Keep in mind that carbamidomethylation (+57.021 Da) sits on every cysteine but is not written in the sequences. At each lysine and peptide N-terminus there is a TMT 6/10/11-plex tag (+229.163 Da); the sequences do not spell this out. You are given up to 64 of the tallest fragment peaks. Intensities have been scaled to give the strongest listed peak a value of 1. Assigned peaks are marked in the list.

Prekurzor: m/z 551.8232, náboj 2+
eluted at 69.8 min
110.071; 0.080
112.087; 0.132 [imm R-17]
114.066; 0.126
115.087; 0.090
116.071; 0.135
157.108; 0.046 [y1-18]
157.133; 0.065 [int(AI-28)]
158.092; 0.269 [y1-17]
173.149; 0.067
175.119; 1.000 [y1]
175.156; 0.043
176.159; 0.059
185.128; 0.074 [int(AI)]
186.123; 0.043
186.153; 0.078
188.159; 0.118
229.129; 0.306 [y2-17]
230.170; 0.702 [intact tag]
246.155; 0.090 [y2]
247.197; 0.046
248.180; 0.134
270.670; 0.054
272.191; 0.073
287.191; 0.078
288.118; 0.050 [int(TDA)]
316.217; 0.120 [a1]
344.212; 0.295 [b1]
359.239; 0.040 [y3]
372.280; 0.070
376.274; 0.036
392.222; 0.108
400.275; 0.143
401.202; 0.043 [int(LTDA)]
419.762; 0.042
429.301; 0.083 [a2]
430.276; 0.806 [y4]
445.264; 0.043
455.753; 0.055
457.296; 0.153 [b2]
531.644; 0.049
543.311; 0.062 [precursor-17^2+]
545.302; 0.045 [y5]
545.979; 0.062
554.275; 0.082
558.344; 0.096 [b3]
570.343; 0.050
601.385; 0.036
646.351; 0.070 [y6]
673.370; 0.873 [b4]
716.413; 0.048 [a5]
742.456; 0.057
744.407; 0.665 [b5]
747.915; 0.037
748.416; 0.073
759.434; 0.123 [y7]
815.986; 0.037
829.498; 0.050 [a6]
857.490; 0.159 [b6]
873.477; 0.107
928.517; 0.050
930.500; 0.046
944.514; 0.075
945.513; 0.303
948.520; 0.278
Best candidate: NLTDAIAR, 0.99
PTMs: only the fixed ones | Elemental formula: C44[13C]4H84N13[15N]O15 | Calculated monoisotopic mass: 1101.6345 Da | Matched intensity: 68% | Cleavages seen: 7 of 7 | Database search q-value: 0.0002 | Order taken from the database: none

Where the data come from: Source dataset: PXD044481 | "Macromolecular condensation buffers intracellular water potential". Organism(s): Mus musculus. Sample conditions: material: primary lung fibroblasts; tmt channels: control, hypoosmotic, hyperosmotic, low temperature, high temperature (duplicates) mixed in one run. The proteins were cleaved with trypsin. The mass spectrometer used was Q Exactive, with HCD as the fragmentation method.